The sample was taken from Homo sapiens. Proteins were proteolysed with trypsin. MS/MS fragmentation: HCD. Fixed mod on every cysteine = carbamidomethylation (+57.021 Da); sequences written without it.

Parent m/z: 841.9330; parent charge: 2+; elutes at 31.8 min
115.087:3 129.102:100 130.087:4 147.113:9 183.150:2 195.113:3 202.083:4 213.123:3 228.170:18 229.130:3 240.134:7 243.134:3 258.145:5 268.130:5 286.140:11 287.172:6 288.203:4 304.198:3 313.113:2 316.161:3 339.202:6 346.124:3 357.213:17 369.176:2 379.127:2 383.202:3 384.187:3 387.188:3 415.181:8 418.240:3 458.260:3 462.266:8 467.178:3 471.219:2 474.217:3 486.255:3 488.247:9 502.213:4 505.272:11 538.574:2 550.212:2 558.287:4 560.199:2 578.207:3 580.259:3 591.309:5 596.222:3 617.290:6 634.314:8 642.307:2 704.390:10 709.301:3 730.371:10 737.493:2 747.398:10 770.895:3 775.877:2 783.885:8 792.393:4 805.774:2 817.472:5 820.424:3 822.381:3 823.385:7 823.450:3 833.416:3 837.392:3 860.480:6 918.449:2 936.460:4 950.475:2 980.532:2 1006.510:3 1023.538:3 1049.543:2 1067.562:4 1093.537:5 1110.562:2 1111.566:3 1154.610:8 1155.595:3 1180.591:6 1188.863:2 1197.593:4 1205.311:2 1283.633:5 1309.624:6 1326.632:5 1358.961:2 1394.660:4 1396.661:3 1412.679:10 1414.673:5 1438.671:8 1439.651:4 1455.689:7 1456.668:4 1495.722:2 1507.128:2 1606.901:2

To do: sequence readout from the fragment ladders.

The precursor, m/z 841.9330 with charge state 2+, has neutral mass 1681.851 Da.

From a start of water plus a proton (19.018), the y ions read from the C-terminal end:
y1 147.113: +128.095 = K
y3 418.240: +271.127 = a gap that may be D + R (this step gives no order)
y4 505.272: +87.032 = S
y5 634.314: +129.042 = E
y6 747.398: +113.084 = L/I
y7 860.480: +113.082 = L/I
y8 1023.538: +163.058 = Y
y9 1110.562: +87.024 = S
y10 1197.593: +87.031 = S
y11 1326.632: +129.039 = E
y12 1455.689: +129.057 = E
From: last y ion; to: whole peptide (MH+); difference: 227.17 = a gap that may be K + V (this step gives no order)

Reading from the N-terminal end, the b series starts at a proton (1.007):
b2 228.170: +227.163 = a gap that may be K + V (this step gives no order)
b3 357.213: +129.043 = E
b4 486.255: +129.042 = E
b? 823.385: +337.130 = an unassigned stretch
b? 936.460: +113.075 = L/I
b? 1049.543: +113.083 = L/I

These steps get as far as <227.163>EESSYLLES<271.127>K, leaving the gaps open. L is written for L/I.

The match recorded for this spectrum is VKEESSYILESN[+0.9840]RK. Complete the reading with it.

Gap 227.163 -> VK (227.163)
Gap 271.127 -> N[+0.9840]R (271.128)
Whole peptide: calculated 1681.852 Da, measured 1681.851.

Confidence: 0.90
Not ruled out: VKEESSYILESNR[+0.9840]K (prob. 0.05)
Fragment assignments under the best match: 129.102 y1-H2O, 228.170 b2, 357.213 b3, 505.272 y4, 730.371 y6-NH3, 747.398 y6, 147.113 y1, 488.247 y4-NH3, 1438.671 y12-NH3, 634.314 y5, 783.885 y13-NH3(2+), 823.385 b7, 1455.689 y12, 1180.591 y10-NH3, 1309.624 y11-NH3, 339.202 b3-H2O, 617.290 y5-NH3, 860.480 y7, 1326.632 y11, 1093.537 y9-NH3, 1197.593 y10, 936.460 b8, 130.087 y1-NH3, 792.393 y13(2+), 387.188 internal-KEE, 458.260 a4, 1111.566 y9 isotope, 418.240 y3, 486.255 b4, 474.217 internal-KEES, 1006.510 y8-NH3, 346.124 internal-EES, 1023.538 y8, 467.178 internal-ESSY, 833.416 p-NH3(2+), 642.307 b6-H2O, 1049.543 b9, 1110.562 y9, 369.176 internal-KEE-H2O, 918.449 b8-H2O